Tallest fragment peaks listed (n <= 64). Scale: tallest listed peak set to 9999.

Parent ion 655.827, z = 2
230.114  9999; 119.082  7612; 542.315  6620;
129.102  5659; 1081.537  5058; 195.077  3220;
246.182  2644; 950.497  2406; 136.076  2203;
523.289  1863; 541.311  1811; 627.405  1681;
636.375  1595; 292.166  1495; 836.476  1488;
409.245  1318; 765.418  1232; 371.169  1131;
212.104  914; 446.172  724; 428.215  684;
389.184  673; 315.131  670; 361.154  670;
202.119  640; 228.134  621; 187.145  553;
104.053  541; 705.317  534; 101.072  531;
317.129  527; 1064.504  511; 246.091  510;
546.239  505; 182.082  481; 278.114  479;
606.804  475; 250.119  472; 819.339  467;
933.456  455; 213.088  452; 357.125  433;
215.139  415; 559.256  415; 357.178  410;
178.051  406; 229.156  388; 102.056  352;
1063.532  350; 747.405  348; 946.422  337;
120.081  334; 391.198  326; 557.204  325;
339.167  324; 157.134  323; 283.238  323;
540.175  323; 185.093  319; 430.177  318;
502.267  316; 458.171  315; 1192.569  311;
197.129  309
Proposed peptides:
#1 TQMNAELNYKV | high, 99%
Calculated mass: 1309.6336 Da
Protein match: Glycolipid transfer protein (GLTP, Q9NZD2)
Organism: Homo sapiens
Assigned peaks: 101.072 immonium Q; 102.056 immonium E; 104.053 immonium M; 136.076 immonium Y; 202.119 a2; 212.104 b2-H2O; 213.088 b2-NH3; 228.134 LN internal; 229.156 y2-NH3; 230.114 b2; 246.091 MN internal; 246.182 y2; 250.119 NY-CO internal; 278.114 NY internal; 292.166 YK internal; 315.131 NAE internal; 317.129 MNA internal; 339.167 ELN-H2O internal; 357.178 ELN internal; 361.154 b3; 391.198 LNY internal; 409.245 y3; 428.215 NAEL internal; 446.172 MNAE internal; 458.171 b4-NH3; 523.289 y4; 546.239 b5; 636.375 y5; 747.405 y6-H2O; 765.418 y6; 950.497 y8; 1063.532 y9-H2O; 1064.504 y9-NH3; 1081.537 y9; 1192.569 y10-NH3

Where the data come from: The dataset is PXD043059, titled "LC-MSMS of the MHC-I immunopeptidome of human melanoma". The sample originates from Homo sapiens. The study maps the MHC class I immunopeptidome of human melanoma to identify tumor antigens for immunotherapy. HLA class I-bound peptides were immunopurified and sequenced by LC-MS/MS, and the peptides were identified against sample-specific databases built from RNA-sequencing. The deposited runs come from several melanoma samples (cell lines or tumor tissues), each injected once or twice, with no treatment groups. Conditions of this sample: extract: MHC class I immunoprecipitated peptides. A protease was not used on the sample before the peptides were measured. Data were collected on orbitrap.